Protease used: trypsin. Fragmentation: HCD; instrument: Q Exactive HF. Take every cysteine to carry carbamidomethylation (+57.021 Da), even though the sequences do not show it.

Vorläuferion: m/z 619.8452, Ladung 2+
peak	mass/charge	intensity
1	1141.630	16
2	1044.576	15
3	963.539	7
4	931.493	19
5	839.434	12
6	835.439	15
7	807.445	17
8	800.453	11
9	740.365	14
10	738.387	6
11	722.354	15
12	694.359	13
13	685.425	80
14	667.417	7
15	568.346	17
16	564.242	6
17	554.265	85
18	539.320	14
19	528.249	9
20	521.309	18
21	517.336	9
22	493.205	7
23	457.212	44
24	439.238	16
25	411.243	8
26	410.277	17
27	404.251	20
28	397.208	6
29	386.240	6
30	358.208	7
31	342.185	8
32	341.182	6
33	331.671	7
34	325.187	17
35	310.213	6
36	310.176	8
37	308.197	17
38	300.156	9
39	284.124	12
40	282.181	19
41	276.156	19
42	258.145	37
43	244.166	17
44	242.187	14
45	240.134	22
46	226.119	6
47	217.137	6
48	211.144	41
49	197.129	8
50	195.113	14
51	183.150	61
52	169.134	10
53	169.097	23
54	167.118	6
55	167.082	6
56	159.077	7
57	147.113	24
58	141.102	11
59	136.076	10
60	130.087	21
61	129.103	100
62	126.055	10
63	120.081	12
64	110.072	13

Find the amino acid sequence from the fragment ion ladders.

The precursor ion at m/z 619.8452 carries charge 2+, so its neutral mass is 1237.676 Da.

y ladder (C-terminus first), start = water + proton (19.018):
y1 147.113: +128.095 = K
y2 276.156: +129.043 = E
y3 404.251: +128.095 = K
y4 517.336: +113.085 = L/I
y6 685.425: +168.089 = perhaps A + P (order unknown)
y7 800.453: +115.028 = D
y8 931.493: +131.040 = M
y9 1044.576: +113.083 = L/I
y10 1141.630: +97.054 = P
From: last y ion; to: whole peptide (MH+); difference: 97.05 = P

b ions: N-terminus first, starting mass one proton (1.007):
b2 195.113: +194.106 = tentatively P + P
b3 308.197: +113.084 = L/I
b4 439.238: +131.041 = M
b5 554.265: +115.027 = D
b7 722.354: +168.089 = perhaps A + P (order unknown)
b8 835.439: +113.085 = L/I
b9 963.539: +128.100 = K
Beyond the last b ion, up to the whole peptide (MH+, less water): 257.13 = perhaps A + W, or E + K, or R + T (order unknown)

Putting the steps together: PPLMD[168.089 Da]LKEK. This is not a full sequence. Leu and Ile weigh the same, so both are written L.

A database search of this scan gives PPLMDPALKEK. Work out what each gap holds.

PA accounts for the 168.089 gap (calc. 168.090).
Total: 1237.674 Da calculated, 1237.676 Da from the precursor.

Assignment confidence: secure
Peaks accounted for:
147.113: y_1
276.156: y_2
404.251: y_3
517.336: y_4
685.425: y_6
800.453: y_7
931.493: y_8
1044.576: y_9
1141.630: y_10
195.113: b_2
308.197: b_3
439.238: b_4
554.265: b_5
722.354: b_7
835.439: b_8
963.539: b_9
129.103: y_1-H2O
130.087: y_1-NH3
258.145: y_2-H2O
386.240: y_3-H2O
667.417: y_6-H2O
167.118: a_2
411.243: a_4
694.359: a_7
807.445: a_8
141.102: internal PA-CO
169.097: internal PA
183.150: internal PL-CO
211.144: internal PL
242.187: internal LK
282.181: internal PAL
284.124: internal DPA
342.185: internal PLM
397.208: internal DPAL
410.277: internal PALK
457.212: internal PLMD
539.320: internal PALKE